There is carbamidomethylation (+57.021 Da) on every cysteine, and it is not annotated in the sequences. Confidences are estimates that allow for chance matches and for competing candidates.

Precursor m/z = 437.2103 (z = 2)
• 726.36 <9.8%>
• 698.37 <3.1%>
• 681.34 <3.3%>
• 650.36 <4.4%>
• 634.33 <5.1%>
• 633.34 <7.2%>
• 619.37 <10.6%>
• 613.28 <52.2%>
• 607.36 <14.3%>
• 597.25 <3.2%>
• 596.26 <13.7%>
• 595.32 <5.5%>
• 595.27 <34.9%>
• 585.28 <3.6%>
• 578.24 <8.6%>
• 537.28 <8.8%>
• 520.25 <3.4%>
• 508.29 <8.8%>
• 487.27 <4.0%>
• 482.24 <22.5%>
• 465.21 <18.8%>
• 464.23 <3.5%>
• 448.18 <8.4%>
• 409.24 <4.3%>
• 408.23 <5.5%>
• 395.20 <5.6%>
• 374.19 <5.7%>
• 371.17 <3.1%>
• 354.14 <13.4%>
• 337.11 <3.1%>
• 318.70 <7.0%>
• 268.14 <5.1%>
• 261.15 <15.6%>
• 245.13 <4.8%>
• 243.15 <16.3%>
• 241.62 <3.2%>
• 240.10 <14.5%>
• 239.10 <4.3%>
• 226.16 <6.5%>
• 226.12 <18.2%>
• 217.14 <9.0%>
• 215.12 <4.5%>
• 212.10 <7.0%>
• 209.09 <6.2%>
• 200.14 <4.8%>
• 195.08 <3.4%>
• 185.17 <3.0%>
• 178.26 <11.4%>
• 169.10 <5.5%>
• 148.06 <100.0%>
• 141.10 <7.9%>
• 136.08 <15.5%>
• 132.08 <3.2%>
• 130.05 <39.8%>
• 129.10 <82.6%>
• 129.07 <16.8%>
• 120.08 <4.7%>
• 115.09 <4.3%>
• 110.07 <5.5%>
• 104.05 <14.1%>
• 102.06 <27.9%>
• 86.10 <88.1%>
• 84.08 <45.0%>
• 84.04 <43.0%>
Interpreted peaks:
| m/z | ion |
|---|---|
| 148.06 | y1 +E |
| 261.15 | y2 +L |
| 634.33 | y5 +NKM |
| 240.10 | b2 +[Gln->pyro-Glu]-QQ |
| 354.14 | b3 +N |
| 482.24 | b4 +K |
| 241.62 | b4++ |
| 613.28 | b5 +M |
| 726.36 | b6 +L |
| 130.05 | y1-H2O |
| 337.11 | b3-NH3 |
| 464.23 | b4-H2O |
| 465.21 | b4-NH3 |
| 595.27 | b5-H2O |
| 84.04 | a1 |
| 212.10 | a2 |
| 585.28 | a5 |
| 698.37 | a6 |
| 217.14 | int. ML-CO |
| 243.15 | int. NK |
| 245.13 | int. ML |
| 374.19 | int. NKM |
| 487.27 | int. NKML |
| 84.08 | K-NH3 immonium |
| 86.10 | L/I immonium |
| 102.06 | E immonium |
| 104.05 | M immonium |
Possible sequences: {"[Gln->pyro-Glu]-QQNKMLE": "99%"}
Elemental formula: C36H60N10O13S; Calculated mass: 872.4062 Da; Explained intensity: 64%; Bonds covered: 5 of 6; Source protein: Keratin, type II cytoskeletal 8 (KRT8, P05787); Precursor neutral mass: 872.406 Da; Residues whose order the peaks leave open: Q1-Q2

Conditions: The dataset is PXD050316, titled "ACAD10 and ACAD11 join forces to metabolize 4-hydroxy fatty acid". The origin of the sample is Homo sapiens. Experimental condition: material: cell lysate affinity pull-down; extract: anti-HA pull-down. enzyme=Glu-C. Instrument: Orbitrap Fusion Lumos; fragmentation: HCD.